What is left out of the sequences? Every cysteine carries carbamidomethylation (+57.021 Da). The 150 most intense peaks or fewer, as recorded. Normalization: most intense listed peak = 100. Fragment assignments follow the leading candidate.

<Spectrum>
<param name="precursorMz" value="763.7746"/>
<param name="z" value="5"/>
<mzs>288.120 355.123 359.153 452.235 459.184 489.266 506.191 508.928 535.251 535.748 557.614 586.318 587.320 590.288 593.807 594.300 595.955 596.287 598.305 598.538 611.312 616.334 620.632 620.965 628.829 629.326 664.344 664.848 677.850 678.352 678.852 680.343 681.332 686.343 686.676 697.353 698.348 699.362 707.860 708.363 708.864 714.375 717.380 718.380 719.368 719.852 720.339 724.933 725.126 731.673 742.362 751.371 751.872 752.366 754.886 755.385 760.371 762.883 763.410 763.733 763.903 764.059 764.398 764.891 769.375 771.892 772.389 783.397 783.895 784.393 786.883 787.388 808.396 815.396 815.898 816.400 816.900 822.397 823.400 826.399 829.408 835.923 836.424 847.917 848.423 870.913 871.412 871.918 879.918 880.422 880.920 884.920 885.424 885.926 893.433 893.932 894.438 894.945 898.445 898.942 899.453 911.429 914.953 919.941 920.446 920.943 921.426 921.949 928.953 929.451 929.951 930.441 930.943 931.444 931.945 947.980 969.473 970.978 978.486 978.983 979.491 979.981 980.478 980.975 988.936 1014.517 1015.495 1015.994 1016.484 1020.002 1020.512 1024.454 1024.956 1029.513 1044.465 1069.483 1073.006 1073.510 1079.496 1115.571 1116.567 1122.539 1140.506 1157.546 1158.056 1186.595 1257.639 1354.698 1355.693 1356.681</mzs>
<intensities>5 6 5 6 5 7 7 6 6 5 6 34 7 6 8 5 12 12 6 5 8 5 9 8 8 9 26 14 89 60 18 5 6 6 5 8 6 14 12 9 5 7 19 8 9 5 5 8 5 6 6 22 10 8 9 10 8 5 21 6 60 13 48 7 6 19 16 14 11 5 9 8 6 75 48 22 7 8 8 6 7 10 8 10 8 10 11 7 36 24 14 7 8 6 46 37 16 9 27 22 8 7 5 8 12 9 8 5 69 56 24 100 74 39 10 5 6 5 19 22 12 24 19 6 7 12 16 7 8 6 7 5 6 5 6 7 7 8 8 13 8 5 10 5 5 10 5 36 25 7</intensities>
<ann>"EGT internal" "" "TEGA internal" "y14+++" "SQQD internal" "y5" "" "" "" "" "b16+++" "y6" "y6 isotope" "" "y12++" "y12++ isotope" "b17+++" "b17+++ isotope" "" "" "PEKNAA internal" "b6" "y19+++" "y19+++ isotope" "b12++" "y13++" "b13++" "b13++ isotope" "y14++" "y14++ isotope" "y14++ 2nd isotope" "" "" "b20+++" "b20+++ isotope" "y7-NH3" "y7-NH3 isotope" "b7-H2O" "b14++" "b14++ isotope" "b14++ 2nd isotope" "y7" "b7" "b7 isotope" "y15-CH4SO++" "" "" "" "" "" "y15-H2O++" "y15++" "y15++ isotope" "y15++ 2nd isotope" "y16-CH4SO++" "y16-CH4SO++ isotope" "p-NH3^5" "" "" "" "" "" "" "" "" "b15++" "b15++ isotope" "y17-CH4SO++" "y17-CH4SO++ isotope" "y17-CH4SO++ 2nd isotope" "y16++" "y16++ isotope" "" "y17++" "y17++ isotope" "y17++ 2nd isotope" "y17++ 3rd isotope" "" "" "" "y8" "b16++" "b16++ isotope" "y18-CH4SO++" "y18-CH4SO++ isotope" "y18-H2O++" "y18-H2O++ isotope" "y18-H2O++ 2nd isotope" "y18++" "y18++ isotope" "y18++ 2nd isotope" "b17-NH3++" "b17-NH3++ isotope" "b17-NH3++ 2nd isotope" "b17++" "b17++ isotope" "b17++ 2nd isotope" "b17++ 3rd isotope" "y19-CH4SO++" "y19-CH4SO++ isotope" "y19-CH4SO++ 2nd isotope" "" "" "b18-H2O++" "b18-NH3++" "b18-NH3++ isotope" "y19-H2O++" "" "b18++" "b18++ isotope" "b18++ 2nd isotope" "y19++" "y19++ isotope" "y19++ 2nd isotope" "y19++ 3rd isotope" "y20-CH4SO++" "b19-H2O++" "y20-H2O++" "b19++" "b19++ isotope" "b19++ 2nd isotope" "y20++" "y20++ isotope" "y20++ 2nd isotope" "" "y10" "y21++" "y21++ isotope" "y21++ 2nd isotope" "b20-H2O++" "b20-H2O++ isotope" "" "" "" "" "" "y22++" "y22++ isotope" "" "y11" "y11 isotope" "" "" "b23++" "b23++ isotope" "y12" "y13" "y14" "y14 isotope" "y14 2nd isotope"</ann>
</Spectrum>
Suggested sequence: LKSEGTTPEKNAASQQDAVTEGAM(ox)PAATGKDQPPSTGK - 99%
Monoisotopic mass: 3813.8327 Da
Precursor mass error: +1.0 ppm
Intensity explained: 84%
Bonds covered: 23 of 37
Species: Mus musculus
Order not shown by the fragments: L1-T6, P8-A12, G29-K30, P34-K38

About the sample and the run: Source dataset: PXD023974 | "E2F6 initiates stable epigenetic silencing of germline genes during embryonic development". Material from Mus musculus was analysed. Conditions of this sample: strain: E14TG2a embryonic stem cells; material: nuclear extract; genotype: 3xHA-E2F6 expressing; treatment: anti-HA immunoprecipitation. The data come from Q Exactive Plus.